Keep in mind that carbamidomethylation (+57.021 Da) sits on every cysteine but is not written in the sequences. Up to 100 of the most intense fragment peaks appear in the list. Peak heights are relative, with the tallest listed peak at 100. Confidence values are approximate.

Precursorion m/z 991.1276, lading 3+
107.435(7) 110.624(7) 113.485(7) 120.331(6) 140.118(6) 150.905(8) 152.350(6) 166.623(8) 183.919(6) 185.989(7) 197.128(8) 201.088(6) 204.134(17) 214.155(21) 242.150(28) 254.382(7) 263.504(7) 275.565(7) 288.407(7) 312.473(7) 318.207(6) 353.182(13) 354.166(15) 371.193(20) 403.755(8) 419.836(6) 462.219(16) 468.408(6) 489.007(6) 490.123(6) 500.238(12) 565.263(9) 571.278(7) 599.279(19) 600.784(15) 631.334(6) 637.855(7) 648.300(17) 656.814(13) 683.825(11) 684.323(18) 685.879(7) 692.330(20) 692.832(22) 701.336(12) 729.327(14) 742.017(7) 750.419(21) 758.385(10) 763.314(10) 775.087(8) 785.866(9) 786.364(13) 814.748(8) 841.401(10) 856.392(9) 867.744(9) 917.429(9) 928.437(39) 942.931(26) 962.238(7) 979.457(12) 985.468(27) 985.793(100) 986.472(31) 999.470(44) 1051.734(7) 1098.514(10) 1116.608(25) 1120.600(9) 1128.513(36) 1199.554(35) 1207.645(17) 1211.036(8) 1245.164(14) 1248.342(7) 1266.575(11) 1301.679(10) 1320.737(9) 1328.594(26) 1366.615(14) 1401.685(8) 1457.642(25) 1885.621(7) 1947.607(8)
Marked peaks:
204.134 → y2 +GK
462.219 → y4 +EE
599.279 → y5 +H
841.401 → y7 +LE
928.437 → y8 +S
999.470 → y9 +A
500.238 → y9++
1128.513 → y10 +E
1199.554 → y11 +A
1328.594 → y12 +E
1457.642 → y13 +E
729.327 → y13++
785.866 → y14++ +L
985.468 → y18++
242.150 → b2 +QL
371.193 → b3 +E
571.278 → b5 +AE
1401.685 → b12
701.336 → b12++
353.182 → b3-H2O
354.166 → b3-NH3
856.392 → b7-NH3
1098.514 → b9-NH3
656.814 → b11-H2O++
692.330 → b12-H2O++
692.832 → b12-NH3++
214.155 → a2
201.088 → internal EA
786.364 → y14++ iso1
Peptide: QLEAEK(carb)MELQSALEEAEASLEHEEGK (confidence 0.98)
Chemical formula: C123H199N33O50S
Monoisotopic mass: 2970.3764 Da
Mass error: -5.2 ppm
Share of listed intensity explained: 46%
Protein: Myosin-7 (MYH7, P12883)
Precursor neutral mass: 2970.361 Da
Stretches of unproven order: Q1-L2, A4-E5, K6-E8, L9-A12, L20-E21, G25-K26

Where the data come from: Sample from Homo sapiens. Sample details: clinical group: histologically normal; time: fetal; material: heart; extract: SDS-PAGE gel protein fractionation; method: gel fractionation, LTQ Orbitrap Velos; fraction: 18. Proteins were subjected to digestion with trypsin. How were the ions fragmented? By HCD.